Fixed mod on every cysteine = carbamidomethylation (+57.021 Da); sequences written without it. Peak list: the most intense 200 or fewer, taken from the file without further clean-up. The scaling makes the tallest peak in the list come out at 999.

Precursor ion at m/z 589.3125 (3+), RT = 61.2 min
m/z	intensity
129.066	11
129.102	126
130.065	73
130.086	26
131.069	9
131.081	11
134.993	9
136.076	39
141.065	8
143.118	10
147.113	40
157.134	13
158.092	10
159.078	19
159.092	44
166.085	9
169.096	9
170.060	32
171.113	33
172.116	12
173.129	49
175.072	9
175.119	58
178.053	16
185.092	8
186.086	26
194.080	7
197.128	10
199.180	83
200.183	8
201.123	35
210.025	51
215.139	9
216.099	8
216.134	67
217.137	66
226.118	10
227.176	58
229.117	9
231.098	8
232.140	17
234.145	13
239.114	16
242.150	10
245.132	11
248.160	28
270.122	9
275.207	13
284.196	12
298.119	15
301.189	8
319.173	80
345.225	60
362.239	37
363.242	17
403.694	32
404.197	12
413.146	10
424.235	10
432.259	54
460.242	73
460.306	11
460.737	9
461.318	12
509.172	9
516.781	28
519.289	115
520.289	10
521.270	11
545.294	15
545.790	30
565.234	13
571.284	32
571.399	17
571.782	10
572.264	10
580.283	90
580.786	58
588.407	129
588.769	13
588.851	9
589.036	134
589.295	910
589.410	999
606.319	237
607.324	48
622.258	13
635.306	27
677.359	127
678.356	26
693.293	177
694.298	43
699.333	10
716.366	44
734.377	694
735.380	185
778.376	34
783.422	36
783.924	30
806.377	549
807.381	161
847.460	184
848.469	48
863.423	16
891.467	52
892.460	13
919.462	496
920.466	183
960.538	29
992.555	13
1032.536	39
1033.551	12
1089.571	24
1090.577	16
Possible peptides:
1. [+43.0058]-YRSDGALLLGASSLSGR (60%)
2. another sequence or form (40%)
Measured neutral mass: 1764.916 Da
Annotated peaks: 734.38 y8 | 806.38 b7 | 919.46 b8 | 606.32 y6 | 735.38 y8 iso1 | 847.46 y9 | 920.47 b8 iso1 | 693.29 b6 | 807.38 b7 iso1 | 677.36 y7 | 519.29 y5 | 199.18 int. LL-CO | 319.17 y3 | 460.24 b8^2 | 175.12 y1 | 227.18 int. LL | 432.26 y4 | 891.47 a8 | 173.13 int. SL-CO | 848.47 y9 iso1 | 607.32 y6 iso1 | 716.37 y8-H2O | 694.30 b6 iso1 | 1032.54 b9 | 136.08 imm(Y) | 201.12 int. SL | 171.11 int. LG | 403.69 b7^2 | 960.54 y10 | 516.78 b9^2 | 1089.57 b10 | 159.08 int. AS | 232.14 y2 | 1090.58 b10 iso1 | 545.29 b10^2 | 565.23 b4 | 622.26 b5 | 284.20 int. LLG | 404.20 b7^2 iso1 | 129.07 int. GA | 131.08 int. AS-CO | 158.09 y1-NH3 | 242.15 int. GAL | 520.29 y5 iso1 | 424.24 y9^2 | 143.12 int. LG-CO | 175.07 int. SS | 141.07 int. AS-H2O | 200.18 int. LL-CO iso1 | 216.10 int. GAS

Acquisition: Sample source (organism): Homo sapiens. Sample details: strain: HEK293T; material: cells; genotype: FLAG-KAP1 overexpression. Digestion protease: trypsin. The instrument in this experiment was Q Exactive; ions were fragmented by HCD.